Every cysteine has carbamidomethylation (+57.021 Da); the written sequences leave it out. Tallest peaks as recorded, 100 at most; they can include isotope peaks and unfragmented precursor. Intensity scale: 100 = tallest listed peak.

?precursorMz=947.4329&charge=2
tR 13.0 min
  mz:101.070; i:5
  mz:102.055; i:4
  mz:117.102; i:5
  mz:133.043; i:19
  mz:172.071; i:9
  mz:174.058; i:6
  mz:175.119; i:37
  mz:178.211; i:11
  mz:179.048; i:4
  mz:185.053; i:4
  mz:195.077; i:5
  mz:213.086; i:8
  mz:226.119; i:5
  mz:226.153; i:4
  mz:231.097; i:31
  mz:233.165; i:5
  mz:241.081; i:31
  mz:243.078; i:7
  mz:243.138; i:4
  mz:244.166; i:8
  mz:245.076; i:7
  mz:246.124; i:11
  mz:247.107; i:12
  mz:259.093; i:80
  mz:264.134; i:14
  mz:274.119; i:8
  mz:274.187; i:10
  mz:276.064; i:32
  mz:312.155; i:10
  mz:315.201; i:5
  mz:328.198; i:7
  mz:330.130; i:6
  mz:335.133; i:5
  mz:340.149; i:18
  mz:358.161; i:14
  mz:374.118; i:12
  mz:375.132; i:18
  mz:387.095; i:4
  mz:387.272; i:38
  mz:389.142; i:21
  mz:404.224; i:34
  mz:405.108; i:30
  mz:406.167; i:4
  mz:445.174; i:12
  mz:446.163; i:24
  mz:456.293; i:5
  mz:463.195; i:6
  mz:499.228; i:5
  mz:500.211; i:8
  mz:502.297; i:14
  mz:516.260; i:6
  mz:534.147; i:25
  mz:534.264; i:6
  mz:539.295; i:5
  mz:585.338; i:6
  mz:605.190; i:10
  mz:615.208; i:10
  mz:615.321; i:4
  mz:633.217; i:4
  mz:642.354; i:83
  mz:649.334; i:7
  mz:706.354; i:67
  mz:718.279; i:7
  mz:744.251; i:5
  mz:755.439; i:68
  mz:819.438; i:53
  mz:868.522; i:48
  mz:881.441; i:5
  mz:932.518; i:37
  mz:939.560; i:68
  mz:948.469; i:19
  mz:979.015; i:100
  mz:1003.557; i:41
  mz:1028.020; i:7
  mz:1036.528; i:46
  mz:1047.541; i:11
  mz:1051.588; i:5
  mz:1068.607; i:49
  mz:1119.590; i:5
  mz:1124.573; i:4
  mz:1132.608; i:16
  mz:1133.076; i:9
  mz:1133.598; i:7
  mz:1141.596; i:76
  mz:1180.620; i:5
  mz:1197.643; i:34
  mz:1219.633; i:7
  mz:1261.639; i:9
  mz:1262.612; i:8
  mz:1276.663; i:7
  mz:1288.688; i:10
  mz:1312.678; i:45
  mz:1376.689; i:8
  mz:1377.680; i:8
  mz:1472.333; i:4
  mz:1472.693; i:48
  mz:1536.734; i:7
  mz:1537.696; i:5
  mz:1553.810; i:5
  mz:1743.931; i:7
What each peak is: 175.119 -> y1 | 274.187 -> y2 | 387.272 -> y3 | 502.297 -> y4 | 649.334 -> y5 | 706.354 -> y6 | 819.438 -> y7 | 932.518 -> y8 | 1003.557 -> y9 | 1132.608 -> y10 | 1261.639 -> y11 | 1376.689 -> y12 | 259.093 -> b2 | 358.161 -> b3 | 633.217 -> b5 | 585.338 -> y5-CH4SO | 642.354 -> y6-CH4SO | 755.439 -> y7-CH4SO | 868.522 -> y8-CH4SO | 939.560 -> y9-CH4SO | 1068.607 -> y10-CH4SO | 1197.643 -> y11-CH4SO | 1312.678 -> y12-CH4SO | 241.081 -> b2-H2O | 340.149 -> b3-H2O | 615.208 -> b5-H2O | 744.251 -> b6-H2O | 102.055 -> a1 | 231.097 -> a2 | 330.130 -> internal-EEA | 374.118 -> internal-DEE | 375.132 -> internal-VCD | 387.095 -> internal-CDE-H2O | 405.108 -> internal-CDE | 534.147 -> internal-CDEE | 133.043 -> imm C(cam)
Proposed peptide: EEVCDEEALLGM[Oxidation]DLVR (prob. 0.99)
Chemical formula: C77H128N20O31S2 | Monoisotopic mass: 1892.8496 Da | Mass error: +0.9 ppm | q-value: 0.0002

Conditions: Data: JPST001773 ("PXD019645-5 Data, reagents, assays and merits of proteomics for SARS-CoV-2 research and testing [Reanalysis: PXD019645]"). Protease used: trypsin. The mass spectrometer used for acquisition was Orbitrap Fusion Lumos.